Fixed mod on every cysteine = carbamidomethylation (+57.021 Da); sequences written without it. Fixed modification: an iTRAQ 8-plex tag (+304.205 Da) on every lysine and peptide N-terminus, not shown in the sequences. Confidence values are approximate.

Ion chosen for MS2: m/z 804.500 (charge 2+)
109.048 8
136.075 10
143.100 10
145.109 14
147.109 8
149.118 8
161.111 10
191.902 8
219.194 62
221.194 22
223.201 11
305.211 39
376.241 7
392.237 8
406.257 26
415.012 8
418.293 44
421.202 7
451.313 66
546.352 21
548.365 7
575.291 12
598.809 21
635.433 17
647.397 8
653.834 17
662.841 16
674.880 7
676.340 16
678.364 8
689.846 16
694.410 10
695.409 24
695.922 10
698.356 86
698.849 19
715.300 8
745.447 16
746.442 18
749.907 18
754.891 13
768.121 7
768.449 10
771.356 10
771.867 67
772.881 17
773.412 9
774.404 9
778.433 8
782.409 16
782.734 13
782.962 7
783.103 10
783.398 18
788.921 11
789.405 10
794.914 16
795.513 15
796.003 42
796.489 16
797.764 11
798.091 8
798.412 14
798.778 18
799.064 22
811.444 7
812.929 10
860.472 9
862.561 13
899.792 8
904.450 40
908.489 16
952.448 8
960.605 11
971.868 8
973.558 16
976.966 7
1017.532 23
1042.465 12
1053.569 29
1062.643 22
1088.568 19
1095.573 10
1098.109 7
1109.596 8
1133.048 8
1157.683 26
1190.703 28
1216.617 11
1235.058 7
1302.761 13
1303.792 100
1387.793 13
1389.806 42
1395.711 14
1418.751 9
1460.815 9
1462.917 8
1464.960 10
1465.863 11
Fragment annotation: 451.313 [y1], 635.433 [y3], 862.561 [y5], 1062.643 [y7], 1190.703 [y8], 418.293 [b1], 546.352 [b2], 746.442 [b4], 860.472 [b5], 973.558 [b6], 1157.683 [b8], 305.211 [intact tag]
Potential peptides:
1) LQAENIALK, 0.99
Modified residues: only the fixed ones | Chemical formula: C58[13C]14H126N18[15N]2O20 | Theoretical neutral mass: 1606.9868 Da | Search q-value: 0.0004 | Protein: EH domain-containing protein (PTTT1_LOCUS121, A0A8J9RY42) | Residues: 490-498 | Taxon: Phaeodactylum tricornutum | Neutral mass: 1606.985 Da

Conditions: The sample analysed here came from Phaeodactylum tricornutum. The sample: material: cells. The protein sample was treated with trypsin for digestion. The data come from LTQ Orbitrap Velos.